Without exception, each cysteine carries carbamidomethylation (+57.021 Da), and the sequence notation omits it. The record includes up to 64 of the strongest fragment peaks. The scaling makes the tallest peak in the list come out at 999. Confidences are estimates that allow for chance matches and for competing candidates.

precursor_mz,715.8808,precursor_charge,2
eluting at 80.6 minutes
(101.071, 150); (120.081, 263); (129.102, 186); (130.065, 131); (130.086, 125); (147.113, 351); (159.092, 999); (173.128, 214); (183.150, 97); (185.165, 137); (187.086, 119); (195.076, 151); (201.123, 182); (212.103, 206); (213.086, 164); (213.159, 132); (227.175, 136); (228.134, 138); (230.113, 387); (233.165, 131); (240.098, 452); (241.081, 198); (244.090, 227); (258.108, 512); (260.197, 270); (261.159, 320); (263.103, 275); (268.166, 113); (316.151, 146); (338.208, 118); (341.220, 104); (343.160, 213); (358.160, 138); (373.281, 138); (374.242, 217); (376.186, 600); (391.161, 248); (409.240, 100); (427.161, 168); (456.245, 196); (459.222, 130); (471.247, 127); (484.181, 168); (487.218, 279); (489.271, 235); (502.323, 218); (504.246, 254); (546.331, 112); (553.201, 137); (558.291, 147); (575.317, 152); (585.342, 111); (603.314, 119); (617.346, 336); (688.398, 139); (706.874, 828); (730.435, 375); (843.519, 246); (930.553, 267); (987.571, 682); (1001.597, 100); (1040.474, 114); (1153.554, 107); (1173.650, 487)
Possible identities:
1) QEWGSLLDELLK - 99%
PTMs: none
Chemical formula: C65H103N15O21
Precursor error: +1.2 ppm
Share of listed intensity explained: 57%
Backbone bonds with an ion: 10 of 11
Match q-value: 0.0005
Species: Psylliodes chrysocephalus
Measured neutral mass: 1429.747 Da
Stretches of unproven order: Q1-E2
Identified fragments: a1 at 101.07, y1-18 at 129.10, y1-17 at 130.09, y1 at 147.11, W immonium at 159.09, int(SL-28) at 173.13, int(SL) at 201.12, int(LL) at 227.18, a2 at 230.11, b2-18 at 240.10, b2-17 at 241.08, b2 at 258.11, y2 at 260.20, int(LDE) at 358.16, y3 at 373.28, b3-17 at 427.16, int(LLDE) at 471.25, b4-17 at 484.18, y4 at 502.32, y5 at 617.35, precursor-18^2 at 706.87, y6 at 730.44, y7 at 843.52, y8 at 930.55, y9 at 987.57, b9-18 at 1040.47, b10-18 at 1153.55, y10 at 1173.65

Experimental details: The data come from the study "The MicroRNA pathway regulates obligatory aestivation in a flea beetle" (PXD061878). Sample origin: Psylliodes chrysocephalus. Sample details: material: whole body, adult females (pool of 4). Cleaved with trypsin. Mass spectrometer Q Exactive, fragmentation HCD.